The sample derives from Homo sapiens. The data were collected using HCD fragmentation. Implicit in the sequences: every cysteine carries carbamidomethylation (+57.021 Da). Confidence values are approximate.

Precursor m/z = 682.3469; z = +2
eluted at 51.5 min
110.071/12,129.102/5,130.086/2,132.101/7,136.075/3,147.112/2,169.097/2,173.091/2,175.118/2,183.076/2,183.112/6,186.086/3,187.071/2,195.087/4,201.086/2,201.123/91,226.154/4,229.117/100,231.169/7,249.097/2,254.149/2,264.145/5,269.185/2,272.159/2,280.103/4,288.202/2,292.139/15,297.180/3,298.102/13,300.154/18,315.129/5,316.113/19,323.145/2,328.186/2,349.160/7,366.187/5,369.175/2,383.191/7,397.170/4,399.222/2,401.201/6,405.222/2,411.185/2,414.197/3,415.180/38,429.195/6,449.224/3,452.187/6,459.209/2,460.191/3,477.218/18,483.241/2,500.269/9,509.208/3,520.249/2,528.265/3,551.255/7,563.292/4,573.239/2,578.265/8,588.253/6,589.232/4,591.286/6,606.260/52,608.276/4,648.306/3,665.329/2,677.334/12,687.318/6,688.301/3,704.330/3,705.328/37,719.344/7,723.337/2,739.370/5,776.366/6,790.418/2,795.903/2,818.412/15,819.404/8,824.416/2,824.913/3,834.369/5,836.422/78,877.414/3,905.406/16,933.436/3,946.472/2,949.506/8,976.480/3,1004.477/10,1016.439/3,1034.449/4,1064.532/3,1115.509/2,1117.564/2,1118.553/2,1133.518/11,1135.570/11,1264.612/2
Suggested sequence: VEADIPGHGQEVL (very strong)
Monoisotopic mass: 1362.6779 Da | Precursor mass error: +1.0 ppm | Intensity explained: 73% | Cleavages seen: 10 of 12
Peak assignments:
- b2, 229.12
- a2, 201.12
- y8, 836.42
- internal PGHGQE, 606.26
- b4, 415.18
- internal EAD, 316.11
- internal PGHGQ, 477.22
- b3, 300.15
- y8-H2O, 818.41
- internal PGH, 292.14
- internal EAD-H2O, 298.10
- imm. H, 110.07
- b11, 1133.52
- y11, 1135.57
- b10, 1004.48
- a5, 500.27
- y9, 949.51
- b8, 819.40
- y1, 132.10
- internal DIPG, 383.19
- internal PGHG, 349.16
- y2, 231.17
- internal HGQE, 452.19
- b8-H2O^2+, 401.20
- internal EADI, 429.20
- y7, 739.37
- internal GQE, 315.13
- internal GH, 195.09
- b4-H2O, 397.17
- y10, 1064.53
- internal GQEV, 414.20
- b5, 528.27
- a10, 976.48
- internal GQ, 186.09
- internal EA-H2O, 183.08
- y11-H2O, 1117.56
- internal HGQ, 323.15
- internal AD, 187.07
- y12, 1264.61
- y6-NH3, 665.33
- internal IPGH, 405.22
- internal EA, 201.09
- internal EA-CO, 173.09
- y11-NH3, 1118.55
- a3, 272.16
- b11-H2O, 1115.51